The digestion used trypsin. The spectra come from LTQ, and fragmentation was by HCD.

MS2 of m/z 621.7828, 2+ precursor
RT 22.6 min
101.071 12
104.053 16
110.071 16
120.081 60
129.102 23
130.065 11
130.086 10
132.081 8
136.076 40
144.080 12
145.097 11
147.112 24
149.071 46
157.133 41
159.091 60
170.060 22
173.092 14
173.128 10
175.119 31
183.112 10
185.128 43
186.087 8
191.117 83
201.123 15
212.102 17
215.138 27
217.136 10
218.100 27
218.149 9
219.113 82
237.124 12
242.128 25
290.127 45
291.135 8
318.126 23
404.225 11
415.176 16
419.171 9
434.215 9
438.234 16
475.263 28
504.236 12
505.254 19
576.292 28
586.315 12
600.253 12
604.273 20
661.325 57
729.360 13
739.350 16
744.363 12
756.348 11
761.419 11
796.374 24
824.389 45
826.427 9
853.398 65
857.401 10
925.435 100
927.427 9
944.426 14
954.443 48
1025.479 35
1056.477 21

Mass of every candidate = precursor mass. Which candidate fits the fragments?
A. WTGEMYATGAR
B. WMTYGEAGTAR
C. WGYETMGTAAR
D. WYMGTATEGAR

Choice B, WMTYGEAGTAR.

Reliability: 0.99
Ion assignments:
- y1, 175.12
- y4, 404.23
- y5, 475.26
- y7, 661.33
- y8, 824.39
- y9, 925.44
- y10, 1056.48
- b2, 318.13
- b3, 419.17
- immonium M, 104.05
- immonium Y, 136.08
- immonium W, 159.09
Probable second peptide in the scan: AFATGGYAAMQR, charge 2, m/z 622.30; its peaks: b2 219.11, y3 434.22, y4 505.25, y5 576.29, y6 739.35, y7 796.37, y8 853.40, y9 954.44, y10 1025.48